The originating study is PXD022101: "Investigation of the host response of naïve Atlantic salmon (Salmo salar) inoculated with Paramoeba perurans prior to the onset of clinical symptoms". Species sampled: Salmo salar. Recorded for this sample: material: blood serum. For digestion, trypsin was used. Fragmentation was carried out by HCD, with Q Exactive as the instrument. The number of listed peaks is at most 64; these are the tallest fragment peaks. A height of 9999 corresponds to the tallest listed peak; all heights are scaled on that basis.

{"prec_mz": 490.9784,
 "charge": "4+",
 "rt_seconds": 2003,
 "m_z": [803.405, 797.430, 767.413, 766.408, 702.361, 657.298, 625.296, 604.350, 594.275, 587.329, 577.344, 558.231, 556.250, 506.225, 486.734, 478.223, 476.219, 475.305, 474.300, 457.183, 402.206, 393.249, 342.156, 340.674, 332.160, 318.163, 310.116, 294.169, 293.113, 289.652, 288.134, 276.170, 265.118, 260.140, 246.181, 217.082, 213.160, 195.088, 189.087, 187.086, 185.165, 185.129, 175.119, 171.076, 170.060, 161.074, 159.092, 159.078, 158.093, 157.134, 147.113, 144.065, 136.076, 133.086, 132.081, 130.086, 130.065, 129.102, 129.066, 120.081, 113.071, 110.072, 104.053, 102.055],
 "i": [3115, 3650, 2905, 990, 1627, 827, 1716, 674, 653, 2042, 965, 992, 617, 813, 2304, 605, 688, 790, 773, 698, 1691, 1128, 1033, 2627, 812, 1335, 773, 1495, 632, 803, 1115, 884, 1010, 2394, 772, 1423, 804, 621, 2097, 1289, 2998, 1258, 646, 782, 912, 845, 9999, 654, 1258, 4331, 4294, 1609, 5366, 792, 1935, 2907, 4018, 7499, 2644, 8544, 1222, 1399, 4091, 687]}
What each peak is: y1 at 147.113, y2 at 246.181, y3 at 393.249, y5 at 587.329, y5++ at 294.169, y6 at 702.361, y7 at 803.405, y7++ at 402.206, b2 at 276.170, b5 at 625.296, y1-H2O at 129.102, y1-NH3 at 130.086, y8-NH3++ at 486.734, y10-H2O++ at 594.275, internal DT-CO at 189.087, internal GH at 195.088, internal DT at 217.082, internal TW-CO at 260.140, internal EY-CO at 265.118, internal TW at 288.134, internal EY at 293.113, internal DGH at 310.116, internal GHF at 342.156, internal DGHF at 457.183, imm. E at 102.055, imm. M at 104.053, imm. H at 110.072, imm. F at 120.081, imm. Y at 136.076, imm. W at 159.092
Candidates:
1) FKEYGMDTWTDGHFVK (confidence 99%)
PTMs: none; Calculated mass: 1959.8825 Da; Matched intensity: 60%; Bond coverage: 8 of 15; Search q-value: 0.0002; From protein: Transferrin receptor protein 1 (tfr1a, A0A1S3QWQ7); Species: Salmo salar; Order not shown by the fragments: F1-K2, E3-G5, M6-W9, G12-H13